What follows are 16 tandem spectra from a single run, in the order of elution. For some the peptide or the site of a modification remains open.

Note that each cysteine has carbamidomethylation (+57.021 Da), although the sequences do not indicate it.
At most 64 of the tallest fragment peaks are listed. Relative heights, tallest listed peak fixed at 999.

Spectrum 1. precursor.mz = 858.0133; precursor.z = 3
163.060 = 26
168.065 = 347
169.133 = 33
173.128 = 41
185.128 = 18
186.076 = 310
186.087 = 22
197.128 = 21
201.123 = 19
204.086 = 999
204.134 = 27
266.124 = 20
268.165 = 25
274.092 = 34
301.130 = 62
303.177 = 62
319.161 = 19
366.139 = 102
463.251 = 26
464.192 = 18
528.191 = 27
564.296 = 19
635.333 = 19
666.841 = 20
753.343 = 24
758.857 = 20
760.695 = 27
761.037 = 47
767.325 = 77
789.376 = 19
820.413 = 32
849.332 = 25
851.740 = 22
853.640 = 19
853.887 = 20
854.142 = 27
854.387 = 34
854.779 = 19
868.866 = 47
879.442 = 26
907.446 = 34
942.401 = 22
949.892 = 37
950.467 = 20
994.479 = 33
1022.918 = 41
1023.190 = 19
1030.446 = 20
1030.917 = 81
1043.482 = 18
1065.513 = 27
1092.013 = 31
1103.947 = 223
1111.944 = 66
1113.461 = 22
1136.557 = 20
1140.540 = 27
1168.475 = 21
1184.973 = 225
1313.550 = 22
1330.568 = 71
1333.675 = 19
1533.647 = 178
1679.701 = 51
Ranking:
#1 YHYNGTFEDGK carrying about 1241 Da of N-glycan of unsettled composition, probability 90%
Measured neutral mass: 2571.018 Da
Peak annotations: 168.07 = oxonium HexNAc-2H2O; 186.08 = oxonium HexNAc-H2O; 204.09 = oxonium HexNAc; 204.13 = y2; 301.13 = b2; 319.16 = y3; 366.14 = oxonium HexHexNAc; 464.19 = b3; 528.19 = oxonium Hex2HexNAc; 753.34 = y7; 767.33 = Y1^2+; 868.87 = Y2^2+; 949.89 = Y3^2+; 1030.45 = y9; 1030.92 = Y4^2+; 1111.94 = Y5^2+; 1330.57 = Y0; 1533.65 = Y1; 1679.70 = Y1+Fuc

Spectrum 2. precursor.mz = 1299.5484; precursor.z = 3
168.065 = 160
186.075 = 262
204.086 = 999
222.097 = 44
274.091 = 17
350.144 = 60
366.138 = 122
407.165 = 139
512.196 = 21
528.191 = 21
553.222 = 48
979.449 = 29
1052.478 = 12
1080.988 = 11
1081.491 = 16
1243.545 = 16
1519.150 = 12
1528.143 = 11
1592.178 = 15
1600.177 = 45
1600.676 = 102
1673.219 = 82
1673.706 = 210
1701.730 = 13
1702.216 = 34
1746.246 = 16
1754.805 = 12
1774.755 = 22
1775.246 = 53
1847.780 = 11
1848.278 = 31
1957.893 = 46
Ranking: unassigned
Measured neutral mass: 3895.623 Da

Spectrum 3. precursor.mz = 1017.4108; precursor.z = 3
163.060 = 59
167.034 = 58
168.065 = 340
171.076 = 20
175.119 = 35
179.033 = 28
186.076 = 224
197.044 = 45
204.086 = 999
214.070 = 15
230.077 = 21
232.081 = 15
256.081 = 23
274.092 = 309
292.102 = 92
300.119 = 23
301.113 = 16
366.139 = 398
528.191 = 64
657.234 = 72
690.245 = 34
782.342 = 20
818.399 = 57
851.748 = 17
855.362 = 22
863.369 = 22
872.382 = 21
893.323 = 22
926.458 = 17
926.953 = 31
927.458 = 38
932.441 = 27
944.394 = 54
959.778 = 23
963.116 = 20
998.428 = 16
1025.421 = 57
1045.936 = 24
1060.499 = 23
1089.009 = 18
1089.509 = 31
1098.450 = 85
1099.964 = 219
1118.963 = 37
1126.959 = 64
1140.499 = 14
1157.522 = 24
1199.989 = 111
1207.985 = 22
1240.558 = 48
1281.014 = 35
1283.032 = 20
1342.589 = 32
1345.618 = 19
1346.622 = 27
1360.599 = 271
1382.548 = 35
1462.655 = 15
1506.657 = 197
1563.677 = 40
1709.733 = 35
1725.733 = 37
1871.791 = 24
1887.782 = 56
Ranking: unidentified
Measured neutral mass: 3049.211 Da

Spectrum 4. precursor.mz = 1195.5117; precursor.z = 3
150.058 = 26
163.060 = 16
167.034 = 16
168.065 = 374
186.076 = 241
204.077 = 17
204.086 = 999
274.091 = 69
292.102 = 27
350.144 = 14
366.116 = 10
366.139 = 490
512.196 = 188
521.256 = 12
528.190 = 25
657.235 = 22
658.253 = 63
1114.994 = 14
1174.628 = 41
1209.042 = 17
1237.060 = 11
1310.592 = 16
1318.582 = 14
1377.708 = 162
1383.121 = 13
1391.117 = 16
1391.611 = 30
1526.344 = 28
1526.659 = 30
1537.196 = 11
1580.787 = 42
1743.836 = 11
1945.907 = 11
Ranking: no reliable match
Measured neutral mass: 3583.513 Da

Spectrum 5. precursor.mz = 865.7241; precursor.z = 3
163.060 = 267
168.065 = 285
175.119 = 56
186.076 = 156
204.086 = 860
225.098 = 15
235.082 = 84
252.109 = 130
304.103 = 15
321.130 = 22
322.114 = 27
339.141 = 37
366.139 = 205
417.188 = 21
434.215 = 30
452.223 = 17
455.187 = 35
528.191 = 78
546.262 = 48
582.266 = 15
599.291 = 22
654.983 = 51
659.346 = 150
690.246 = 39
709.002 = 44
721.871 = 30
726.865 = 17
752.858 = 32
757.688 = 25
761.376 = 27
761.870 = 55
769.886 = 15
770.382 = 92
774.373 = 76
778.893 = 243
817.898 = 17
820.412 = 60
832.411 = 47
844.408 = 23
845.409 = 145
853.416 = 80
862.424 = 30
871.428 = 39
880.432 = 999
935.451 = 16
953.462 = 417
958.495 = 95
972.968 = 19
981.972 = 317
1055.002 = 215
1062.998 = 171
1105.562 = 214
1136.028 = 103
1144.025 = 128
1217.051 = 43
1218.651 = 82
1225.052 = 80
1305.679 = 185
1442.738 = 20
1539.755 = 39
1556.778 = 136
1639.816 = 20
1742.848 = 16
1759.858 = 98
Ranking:
#1 N[+1038.3751]HSIFLADINQER, probability 90%
Monoisotopic mass: 2594.1494 Da
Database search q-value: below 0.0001
Measured neutral mass: 2594.150 Da
Residues the ladder does not order: N10-E12
Peak annotations: 168.07 = oxonium HexNAc-2H2O; 175.12 = y1; 186.08 = oxonium HexNAc-H2O; 204.09 = oxonium HexNAc; 225.10 = internal HS; 235.08 = b2-NH3; 252.11 = b2; 321.13 = b3-H2O; 322.11 = b3-NH3; 339.14 = b3; 366.14 = oxonium HexHexNAc; 434.22 = b4-H2O; 452.22 = b4; 528.19 = oxonium Hex2HexNAc; 546.26 = y4; 582.27 = b5-NH3; 599.29 = b5; 654.98 = Y2^3+; 659.35 = y5; 709.00 = Y3^3+; 721.87 = y12^2+; 774.37 = y6; 778.89 = Y0^2+; 845.41 = y7; 880.43 = b8-H2O; 953.46 = Y1+Fuc^2+; 958.50 = y8; 981.97 = Y2^2+; 1055.00 = Y2+Fuc^2+; 1063.00 = Y3^2+; 1105.56 = y9; 1144.03 = Y4^2+; 1218.65 = y10; 1225.05 = Y5^2+; 1305.68 = y11; 1442.74 = y12; 1556.78 = Y0; 1759.86 = Y1

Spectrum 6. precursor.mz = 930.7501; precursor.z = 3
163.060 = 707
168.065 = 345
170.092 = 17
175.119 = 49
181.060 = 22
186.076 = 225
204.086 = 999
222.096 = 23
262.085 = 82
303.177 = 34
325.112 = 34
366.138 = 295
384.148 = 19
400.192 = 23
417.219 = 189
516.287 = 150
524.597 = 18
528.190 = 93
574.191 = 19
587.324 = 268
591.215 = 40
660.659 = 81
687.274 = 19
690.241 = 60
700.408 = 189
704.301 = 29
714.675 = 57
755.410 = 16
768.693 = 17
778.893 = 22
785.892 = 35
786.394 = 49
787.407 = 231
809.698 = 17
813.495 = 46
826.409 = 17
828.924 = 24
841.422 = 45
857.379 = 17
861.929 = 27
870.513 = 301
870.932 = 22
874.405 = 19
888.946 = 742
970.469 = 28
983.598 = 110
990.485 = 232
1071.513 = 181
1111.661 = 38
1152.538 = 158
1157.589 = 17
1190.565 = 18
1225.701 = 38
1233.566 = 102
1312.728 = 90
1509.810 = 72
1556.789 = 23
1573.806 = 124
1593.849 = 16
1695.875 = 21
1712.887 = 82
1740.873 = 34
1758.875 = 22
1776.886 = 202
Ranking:
#1 N[+1216.4229]M[+15.9949]SNQLGLLAVNQR, probability 90%
Monoisotopic mass: 2789.2271 Da
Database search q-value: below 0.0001
Measured neutral mass: 2789.228 Da
Residues the ladder does not order: N1-M2
Peak annotations: 168.07 = oxonium HexNAc-2H2O; 175.12 = y1; 186.08 = oxonium HexNAc-H2O; 204.09 = oxonium HexNAc; 262.09 = b2; 303.18 = y2; 366.14 = oxonium HexHexNAc; 400.19 = y3-NH3; 417.22 = y3; 516.29 = y4; 528.19 = oxonium Hex2HexNAc; 574.19 = b5-NH3; 587.32 = y5; 591.22 = b5; 660.66 = Y2^3+; 687.27 = b6-NH3; 700.41 = y6; 704.30 = b6; 714.68 = Y3^3+; 768.69 = Y4^3+; 787.41 = Y0^2+; 813.50 = y7; 857.38 = b8-NH3; 870.51 = y8; 874.41 = b8; 888.95 = Y1^2+; 970.47 = b9-NH3; 983.60 = y9; 990.49 = Y2^2+; 1071.51 = Y3^2+; 1111.66 = y10; 1152.54 = Y4^2+; 1157.59 = b11; 1225.70 = y11; 1233.57 = Y5^2+; 1312.73 = y12; 1573.81 = Y0; 1776.89 = Y1

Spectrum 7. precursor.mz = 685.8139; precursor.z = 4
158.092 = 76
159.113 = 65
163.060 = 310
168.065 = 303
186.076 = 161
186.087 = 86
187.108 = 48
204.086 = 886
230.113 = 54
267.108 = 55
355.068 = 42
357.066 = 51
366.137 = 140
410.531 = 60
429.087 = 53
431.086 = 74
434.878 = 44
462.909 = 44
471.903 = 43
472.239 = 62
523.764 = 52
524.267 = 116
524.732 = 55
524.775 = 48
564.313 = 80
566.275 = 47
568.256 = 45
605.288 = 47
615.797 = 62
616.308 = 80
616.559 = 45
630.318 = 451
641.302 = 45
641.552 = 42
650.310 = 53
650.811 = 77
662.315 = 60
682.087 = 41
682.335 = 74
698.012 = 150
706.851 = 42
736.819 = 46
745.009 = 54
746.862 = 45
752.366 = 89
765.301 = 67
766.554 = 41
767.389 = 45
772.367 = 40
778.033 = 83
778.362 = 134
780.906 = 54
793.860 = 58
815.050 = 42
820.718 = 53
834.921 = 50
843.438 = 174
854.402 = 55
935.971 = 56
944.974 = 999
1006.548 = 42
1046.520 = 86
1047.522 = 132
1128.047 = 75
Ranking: not identified
Measured neutral mass: 2739.226 Da

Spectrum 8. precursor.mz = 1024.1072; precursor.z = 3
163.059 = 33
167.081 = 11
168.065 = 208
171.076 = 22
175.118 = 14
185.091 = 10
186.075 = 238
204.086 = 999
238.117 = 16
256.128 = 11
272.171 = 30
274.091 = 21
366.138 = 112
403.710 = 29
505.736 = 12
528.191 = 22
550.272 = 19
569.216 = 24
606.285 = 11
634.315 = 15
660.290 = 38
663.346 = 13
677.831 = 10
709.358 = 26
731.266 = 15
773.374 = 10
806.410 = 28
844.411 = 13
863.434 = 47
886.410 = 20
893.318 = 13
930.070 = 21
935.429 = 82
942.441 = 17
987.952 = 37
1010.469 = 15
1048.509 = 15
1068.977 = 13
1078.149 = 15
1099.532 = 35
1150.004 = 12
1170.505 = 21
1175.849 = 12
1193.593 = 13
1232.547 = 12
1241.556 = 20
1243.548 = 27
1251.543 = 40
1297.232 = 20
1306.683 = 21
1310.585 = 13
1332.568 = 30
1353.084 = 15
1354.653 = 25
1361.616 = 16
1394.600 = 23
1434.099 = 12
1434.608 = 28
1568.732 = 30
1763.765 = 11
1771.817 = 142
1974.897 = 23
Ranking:
#1 AFN[+1501.5553]STLPTMAQMEK, probability 90%
Monoisotopic mass: 3069.2928 Da
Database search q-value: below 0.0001
Measured neutral mass: 3069.300 Da
Residues the ladder does not order: A1-T5, P7-M9, A10-K14
Peak annotations: 168.07 = oxonium HexNAc-2H2O; 186.08 = oxonium HexNAc-H2O; 204.09 = oxonium HexNAc; 366.14 = oxonium HexHexNAc; 528.19 = oxonium Hex2HexNAc; 606.29 = y5; 634.32 = b6; 886.41 = Y1^2+; 935.43 = y8; 987.95 = Y2^2+; 1048.51 = y9; 1068.98 = Y3^2+; 1150.00 = Y4^2+; 1568.73 = Y0; 1771.82 = Y1; 1974.90 = Y2

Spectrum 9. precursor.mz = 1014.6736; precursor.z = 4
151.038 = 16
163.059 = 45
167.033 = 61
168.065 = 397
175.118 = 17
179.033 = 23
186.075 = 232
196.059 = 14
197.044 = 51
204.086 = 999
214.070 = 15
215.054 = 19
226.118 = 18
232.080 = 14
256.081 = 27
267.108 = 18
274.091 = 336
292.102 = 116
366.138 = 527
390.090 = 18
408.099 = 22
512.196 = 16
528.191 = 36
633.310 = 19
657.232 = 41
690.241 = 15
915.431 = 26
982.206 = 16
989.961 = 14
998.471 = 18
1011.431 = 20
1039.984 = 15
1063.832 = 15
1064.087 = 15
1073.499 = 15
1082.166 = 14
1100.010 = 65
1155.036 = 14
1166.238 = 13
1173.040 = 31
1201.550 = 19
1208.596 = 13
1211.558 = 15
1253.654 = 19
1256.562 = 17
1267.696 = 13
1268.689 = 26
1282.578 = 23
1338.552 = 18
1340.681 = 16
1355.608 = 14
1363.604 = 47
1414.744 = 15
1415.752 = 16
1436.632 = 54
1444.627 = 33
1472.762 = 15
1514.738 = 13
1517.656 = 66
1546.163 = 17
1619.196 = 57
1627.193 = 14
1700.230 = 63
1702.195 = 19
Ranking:
#1 HEN[+2059.7349]TSSSPIQYEFSLTR, probability 90%
Monoisotopic mass: 4054.6683 Da
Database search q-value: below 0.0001
Measured neutral mass: 4054.665 Da
Residues the ladder does not order: H1-E2, N3-T4, P8-T16
Peak annotations: 168.07 = oxonium HexNAc-2H2O; 175.12 = y1; 186.08 = oxonium HexNAc-H2O; 204.09 = oxonium HexNAc; 267.11 = b2; 274.09 = oxonium NeuAc-H2O; 292.10 = oxonium NeuAc; 366.14 = oxonium HexHexNAc; 512.20 = oxonium HexHexNAcFuc; 528.19 = oxonium Hex2HexNAc; 657.23 = oxonium HexHexNAcNeuAc; 998.47 = Y0^2+; 1100.01 = Y1^2+; 1173.04 = Y1+Fuc^2+; 1201.55 = Y2^2+; 1253.65 = y10; 1282.58 = Y3^2+; 1340.68 = y11; 1363.60 = Y4^2+; 1444.63 = Y5^2+; 1514.74 = y13

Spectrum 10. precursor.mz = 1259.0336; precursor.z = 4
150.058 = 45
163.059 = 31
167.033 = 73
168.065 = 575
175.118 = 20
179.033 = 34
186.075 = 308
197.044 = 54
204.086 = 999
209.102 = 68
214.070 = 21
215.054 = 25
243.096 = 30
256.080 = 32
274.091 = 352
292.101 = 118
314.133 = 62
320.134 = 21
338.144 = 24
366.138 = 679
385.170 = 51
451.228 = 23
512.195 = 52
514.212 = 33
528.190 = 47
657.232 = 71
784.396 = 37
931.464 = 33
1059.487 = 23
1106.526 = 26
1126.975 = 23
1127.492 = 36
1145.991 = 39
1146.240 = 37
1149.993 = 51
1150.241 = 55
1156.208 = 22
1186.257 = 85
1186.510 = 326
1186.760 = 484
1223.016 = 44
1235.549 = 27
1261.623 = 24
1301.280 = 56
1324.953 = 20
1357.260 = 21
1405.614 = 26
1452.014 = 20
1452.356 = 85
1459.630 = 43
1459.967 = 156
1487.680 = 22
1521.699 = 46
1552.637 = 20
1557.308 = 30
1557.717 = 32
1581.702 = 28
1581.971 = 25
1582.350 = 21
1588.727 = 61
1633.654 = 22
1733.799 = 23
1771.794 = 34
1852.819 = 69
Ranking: unassigned
Measured neutral mass: 5032.105 Da

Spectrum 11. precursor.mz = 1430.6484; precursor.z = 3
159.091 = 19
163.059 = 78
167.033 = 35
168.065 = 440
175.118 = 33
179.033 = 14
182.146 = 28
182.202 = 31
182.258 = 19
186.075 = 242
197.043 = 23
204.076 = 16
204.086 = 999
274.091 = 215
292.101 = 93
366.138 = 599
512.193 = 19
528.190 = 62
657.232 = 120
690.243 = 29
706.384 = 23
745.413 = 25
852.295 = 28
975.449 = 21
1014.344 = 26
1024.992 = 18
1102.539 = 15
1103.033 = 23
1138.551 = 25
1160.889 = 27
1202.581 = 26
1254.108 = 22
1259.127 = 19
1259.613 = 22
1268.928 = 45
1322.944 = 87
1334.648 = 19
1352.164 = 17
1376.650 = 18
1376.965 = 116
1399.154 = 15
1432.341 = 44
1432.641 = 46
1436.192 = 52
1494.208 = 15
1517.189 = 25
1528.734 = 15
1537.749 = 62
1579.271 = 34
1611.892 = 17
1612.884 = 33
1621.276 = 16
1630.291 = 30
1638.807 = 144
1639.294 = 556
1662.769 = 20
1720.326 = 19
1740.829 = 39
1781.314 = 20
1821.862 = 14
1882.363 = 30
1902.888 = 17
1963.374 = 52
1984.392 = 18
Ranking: not identified
Measured neutral mass: 4288.923 Da

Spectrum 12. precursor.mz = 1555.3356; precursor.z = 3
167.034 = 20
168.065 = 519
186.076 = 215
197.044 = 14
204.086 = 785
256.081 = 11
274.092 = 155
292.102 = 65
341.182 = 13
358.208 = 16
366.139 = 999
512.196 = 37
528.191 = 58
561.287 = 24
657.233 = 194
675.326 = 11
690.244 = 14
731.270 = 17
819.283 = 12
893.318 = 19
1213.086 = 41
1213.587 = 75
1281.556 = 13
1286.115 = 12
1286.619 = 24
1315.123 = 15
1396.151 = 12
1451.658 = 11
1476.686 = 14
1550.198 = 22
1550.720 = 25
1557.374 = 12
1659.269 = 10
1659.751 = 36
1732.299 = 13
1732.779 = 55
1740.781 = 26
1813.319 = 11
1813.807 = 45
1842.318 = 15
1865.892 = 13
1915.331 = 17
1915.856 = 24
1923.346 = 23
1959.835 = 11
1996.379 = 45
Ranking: no peptide assigned
Measured neutral mass: 4662.985 Da

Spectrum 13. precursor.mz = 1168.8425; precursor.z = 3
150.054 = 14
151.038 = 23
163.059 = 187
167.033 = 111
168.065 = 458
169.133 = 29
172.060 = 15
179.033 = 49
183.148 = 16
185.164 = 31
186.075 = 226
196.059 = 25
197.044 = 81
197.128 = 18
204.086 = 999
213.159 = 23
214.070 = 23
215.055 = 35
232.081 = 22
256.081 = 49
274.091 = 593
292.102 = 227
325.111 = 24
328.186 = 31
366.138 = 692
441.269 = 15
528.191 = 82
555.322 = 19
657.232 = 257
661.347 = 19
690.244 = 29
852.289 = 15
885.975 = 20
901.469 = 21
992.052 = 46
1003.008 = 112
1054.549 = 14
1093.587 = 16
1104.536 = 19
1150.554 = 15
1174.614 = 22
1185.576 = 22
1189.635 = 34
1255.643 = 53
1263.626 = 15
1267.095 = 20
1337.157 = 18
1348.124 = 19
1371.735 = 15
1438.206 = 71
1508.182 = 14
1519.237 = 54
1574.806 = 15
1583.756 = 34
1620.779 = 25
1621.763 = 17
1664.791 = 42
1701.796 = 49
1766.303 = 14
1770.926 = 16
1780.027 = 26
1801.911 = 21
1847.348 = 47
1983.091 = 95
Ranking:
#1 VIDLWDLAQSANLTDK, glycosylated (about 1703 Da of glycan, composition uncertain), probability 90%
Measured neutral mass: 3503.506 Da
Peak annotations: 168.07 = oxonium HexNAc-2H2O; 185.16 = a2; 186.08 = oxonium HexNAc-H2O; 204.09 = oxonium HexNAc; 213.16 = b2; 328.19 = b3; 366.14 = oxonium HexHexNAc; 441.27 = b4; 528.19 = oxonium Hex2HexNAc; 661.35 = y6; 901.47 = Y0^2+; 1003.01 = Y1^2+; 1054.55 = b9; 1104.54 = Y2^2+; 1185.58 = Y3^2+; 1801.91 = Y0

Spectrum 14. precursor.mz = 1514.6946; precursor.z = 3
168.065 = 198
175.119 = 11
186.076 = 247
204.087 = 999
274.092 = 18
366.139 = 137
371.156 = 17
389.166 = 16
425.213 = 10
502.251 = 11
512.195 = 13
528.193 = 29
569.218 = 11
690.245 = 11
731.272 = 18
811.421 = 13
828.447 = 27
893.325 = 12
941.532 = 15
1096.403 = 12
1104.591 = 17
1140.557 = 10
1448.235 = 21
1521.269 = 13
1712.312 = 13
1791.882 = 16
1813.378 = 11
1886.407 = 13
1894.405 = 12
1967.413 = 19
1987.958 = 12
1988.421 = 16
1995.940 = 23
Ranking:
#1 SDSVILNVLYGPDAPTISPLNTSYR with an N-glycan of about 1849 Da, composition not settled, taking the precursor as the M+1 isotope peak, probability 90%
Measured neutral mass: 4541.062 Da
Peak annotations: 168.07 = oxonium HexNAc-2H2O; 175.12 = y1; 186.08 = oxonium HexNAc-H2O; 204.09 = oxonium HexNAc; 366.14 = oxonium HexHexNAc; 371.16 = b4-H2O; 389.17 = b4; 425.21 = y3; 502.25 = b5; 512.20 = oxonium HexHexNAcFuc; 528.19 = oxonium Hex2HexNAc; 811.42 = b8-NH3; 828.45 = b8; 941.53 = b9; 1104.59 = b10; 1448.24 = Y1^2+; 1521.27 = Y1+Fuc^2+

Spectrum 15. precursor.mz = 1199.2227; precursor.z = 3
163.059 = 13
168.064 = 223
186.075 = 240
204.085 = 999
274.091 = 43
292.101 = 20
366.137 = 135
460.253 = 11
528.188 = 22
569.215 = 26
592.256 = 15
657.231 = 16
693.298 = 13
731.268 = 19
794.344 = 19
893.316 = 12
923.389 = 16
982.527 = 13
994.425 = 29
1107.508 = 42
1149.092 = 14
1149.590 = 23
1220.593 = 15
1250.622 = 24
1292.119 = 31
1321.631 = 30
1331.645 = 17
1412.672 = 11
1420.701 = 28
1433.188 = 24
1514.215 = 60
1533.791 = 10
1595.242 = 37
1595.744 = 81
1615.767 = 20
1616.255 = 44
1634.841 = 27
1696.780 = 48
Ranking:
#1 FVNVTIVTILAETTSDNEK carrying about 1502 Da of N-glycan of unsettled composition, probability 90%
Measured neutral mass: 3594.646 Da
Peak annotations: 168.06 = oxonium HexNAc-2H2O; 186.08 = oxonium HexNAc-H2O; 204.09 = oxonium HexNAc; 366.14 = oxonium HexHexNAc; 460.25 = b4; 528.19 = oxonium Hex2HexNAc; 592.26 = y5; 693.30 = y6; 794.34 = y7; 923.39 = y8; 994.43 = y9; 1107.51 = y10; 1149.09 = Y1^2+; 1149.59 = Y1^2+ M+1; 1220.59 = y11; 1250.62 = Y2^2+; 1321.63 = y12; 1331.65 = Y3^2+; 1412.67 = Y4^2+; 1420.70 = y13; 1533.79 = y14; 1634.84 = y15

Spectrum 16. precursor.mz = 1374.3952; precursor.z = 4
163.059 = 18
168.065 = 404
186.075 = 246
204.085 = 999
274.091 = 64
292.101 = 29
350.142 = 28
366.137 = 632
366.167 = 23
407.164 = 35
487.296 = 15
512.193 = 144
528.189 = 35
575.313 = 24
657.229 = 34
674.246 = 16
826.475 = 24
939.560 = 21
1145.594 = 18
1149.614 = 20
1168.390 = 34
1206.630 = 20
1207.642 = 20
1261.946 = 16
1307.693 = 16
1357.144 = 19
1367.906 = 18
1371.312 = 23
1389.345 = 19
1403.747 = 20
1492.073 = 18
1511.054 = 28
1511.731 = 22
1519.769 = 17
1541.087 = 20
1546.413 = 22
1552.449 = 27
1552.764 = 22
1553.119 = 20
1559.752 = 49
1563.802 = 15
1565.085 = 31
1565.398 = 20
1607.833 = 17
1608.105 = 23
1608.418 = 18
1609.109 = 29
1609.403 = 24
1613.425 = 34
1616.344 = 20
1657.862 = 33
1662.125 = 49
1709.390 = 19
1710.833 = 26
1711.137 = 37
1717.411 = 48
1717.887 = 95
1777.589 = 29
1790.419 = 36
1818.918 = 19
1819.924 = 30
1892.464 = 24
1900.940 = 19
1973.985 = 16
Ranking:
#1 TAGWNVPIGTLRPFLN[+2262.8143]WTGPPEPIEAAVAR picked at isotope +1, probability 90%
Monoisotopic mass: 5492.5180 Da
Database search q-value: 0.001
Measured neutral mass: 5493.552 Da (M+1 peak)
Residues the ladder does not order: T1-L15, N16-W17, P20-E22, P23-E25, A26-R30
Peak annotations: 168.07 = oxonium HexNAc-2H2O; 186.08 = oxonium HexNAc-H2O; 204.09 = oxonium HexNAc; 274.09 = oxonium NeuAc-H2O; 292.10 = oxonium NeuAc; 366.14 = oxonium HexHexNAc; 487.30 = y5; 512.19 = oxonium HexHexNAcFuc; 528.19 = oxonium Hex2HexNAc; 575.31 = y11^2+; 657.23 = oxonium HexHexNAcNeuAc; 826.48 = y8; 1149.61 = y11; 1206.63 = y12; 1207.64 = y12 M+1; 1307.69 = y13; 1519.77 = b29-H2O^2+; 1607.83 = y15; 1717.41 = Y1^2+; 1790.42 = Y1+Fuc^2+; 1818.92 = Y2^2+

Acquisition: Tissue samples come in paired C and N pieces from nine donors (G2–G10), possibly cancer and adjacent normal tissue. Plasma and RB samples were processed in triplicate with additional pretreatment variants (SMSC, RPR). Enzyme used for proteolysis: trypsin. MS2 fragmentation method: HCD.